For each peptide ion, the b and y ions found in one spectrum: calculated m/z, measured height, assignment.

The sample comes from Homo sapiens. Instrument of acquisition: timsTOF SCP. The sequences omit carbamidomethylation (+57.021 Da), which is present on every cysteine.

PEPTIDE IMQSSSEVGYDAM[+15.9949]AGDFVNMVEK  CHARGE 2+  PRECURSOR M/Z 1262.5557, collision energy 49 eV
866.4440(100) = y7
981.4710(91) = y8
276.1554(79) = y2
719.3756(78) = y6
862.3975(73) = b8
1038.4924(69) = y9
506.2643(68) = y4
1082.4823(63) = b10
373.1904(56) = b3
634.2865(53) = b6
375.2238(50) = y3
620.3073(50) = y5
460.2224(44) = b4
1109.5295(40) = y10
763.3291(38) = b7
1268.5464(31) = b12

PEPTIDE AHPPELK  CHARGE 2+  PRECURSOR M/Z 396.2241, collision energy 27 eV
583.3450(100) = y5
486.2922(62) = y4
260.1969(44) = y2
532.2514(31) = b5
306.1561(29) = b3
403.2088(28) = b4
389.2395(22) = y3
720.4039(21) = y6
645.3355(18) = b6

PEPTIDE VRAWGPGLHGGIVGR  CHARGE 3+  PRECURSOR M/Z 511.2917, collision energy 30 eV
558.3358(100) = y6
487.7696(38) = b9 2+
348.2010(35) = y7 2+
501.3144(34) = y5
837.4730(23) = b8
724.3889(19) = b7
570.3147(13) = b5
481.7802(13) = y10 2+
695.3947(12) = y7
362.6981(11) = b7 2+
601.3331(11) = b12 2+
331.2088(11) = y3
510.2909(11) = y11 2+
544.7911(11) = b11 2+
444.2929(10) = y4
603.3306(9) = y12 2+
638.8491(9) = y13 2+
327.2139(9) = b3
513.2932(9) = b4
516.2803(7) = b10 2+
650.8673(7) = b13 2+
679.3781(6) = b14 2+
865.5002(6) = y9
1019.5745(6) = y11
808.4788(3) = y8

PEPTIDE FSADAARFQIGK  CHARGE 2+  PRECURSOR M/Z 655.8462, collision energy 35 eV
306.1448(100) = b3
317.2183(60) = y3
1076.5847(50) = y10
235.1077(48) = b2
719.3471(48) = b7
1107.5582(43) = b10
819.4835(39) = y7
1005.5476(36) = y9
421.1718(34) = b4
748.4464(30) = y6
890.5207(27) = y8
994.4741(26) = b9
866.4155(25) = b8
445.2769(24) = y4
1163.6167(23) = y11
1164.5796(9) = b11

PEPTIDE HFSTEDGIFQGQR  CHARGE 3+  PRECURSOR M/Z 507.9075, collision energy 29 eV
635.3260(100) = y5
360.1990(99) = y3
387.6563(55) = b7 2+
285.1346(52) = b2
488.2576(42) = y4
318.1666(41) = y5 2+
805.4315(36) = y7
920.4584(29) = y8
887.3893(29) = b8
619.2940(28) = y11 2+
359.1456(26) = b6 2+
372.1666(26) = b3
774.3053(25) = b7
602.2569(25) = b5
748.4100(23) = y6
717.2839(17) = b6
473.2143(16) = b4

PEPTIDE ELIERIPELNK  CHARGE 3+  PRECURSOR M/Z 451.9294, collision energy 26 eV
556.3271(100) = y9 2+
600.3351(80) = y5
435.2638(75) = y7 2+
851.4985(74) = b7
499.7851(66) = y8 2+
980.5411(57) = b8
490.7742(52) = b8 2+
754.4457(52) = b6
357.2133(51) = y6 2+
503.2824(40) = y4

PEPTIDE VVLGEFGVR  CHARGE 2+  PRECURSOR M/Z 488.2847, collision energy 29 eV
777.4254(100) = y7
664.3413(93) = y6
478.2773(86) = y4
607.3198(73) = y5
876.4938(59) = y8

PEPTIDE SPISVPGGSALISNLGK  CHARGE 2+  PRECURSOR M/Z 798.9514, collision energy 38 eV
484.2766(100) = b5
1113.6262(99) = y12
385.2082(96) = b4
298.1761(87) = b3
518.2933(73) = y5
638.3508(71) = b7
581.3293(67) = b6
1016.5735(66) = y11
966.5255(58) = b11
959.5520(56) = y10
631.3774(56) = y6
815.4985(40) = y8
1299.7267(36) = y14